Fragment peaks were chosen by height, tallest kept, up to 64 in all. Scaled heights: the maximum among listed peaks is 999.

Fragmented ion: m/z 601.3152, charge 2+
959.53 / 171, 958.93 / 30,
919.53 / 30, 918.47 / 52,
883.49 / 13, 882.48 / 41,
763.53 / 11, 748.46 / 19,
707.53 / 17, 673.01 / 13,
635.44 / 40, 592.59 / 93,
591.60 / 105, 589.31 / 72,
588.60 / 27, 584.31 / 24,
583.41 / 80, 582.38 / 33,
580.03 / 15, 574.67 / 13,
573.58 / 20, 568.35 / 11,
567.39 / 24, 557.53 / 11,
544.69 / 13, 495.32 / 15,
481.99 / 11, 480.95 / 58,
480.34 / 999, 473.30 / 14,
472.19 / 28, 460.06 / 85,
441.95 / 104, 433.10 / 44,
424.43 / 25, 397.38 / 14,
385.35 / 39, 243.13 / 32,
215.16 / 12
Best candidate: IEPNIYNNPK - 99%
Modifications: none
Monoisotopic mass: 1200.6139 Da
Intensity explained: 53%
Observed mass: 1200.616 Da
Order taken from the database: I1-E2, P3-I5, N7-K10
Peak assignments: 243.13 -> b2, 472.19 -> y4, 480.34 -> y8²⁺, 567.39 -> b5, 568.35 -> b5 M+1, 635.44 -> y5, 959.53 -> y8

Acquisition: Organism(s): Magallana gigas. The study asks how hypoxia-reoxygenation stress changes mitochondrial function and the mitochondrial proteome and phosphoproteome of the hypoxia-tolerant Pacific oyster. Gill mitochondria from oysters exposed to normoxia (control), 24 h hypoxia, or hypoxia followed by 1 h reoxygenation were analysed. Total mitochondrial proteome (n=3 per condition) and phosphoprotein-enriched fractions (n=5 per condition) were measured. Experimental condition: material: gill mitochondria. Enzyme used for proteolysis: trypsin. Dissociation method: CID. Fragment masses are of low resolution, good to about 0.5 m/z.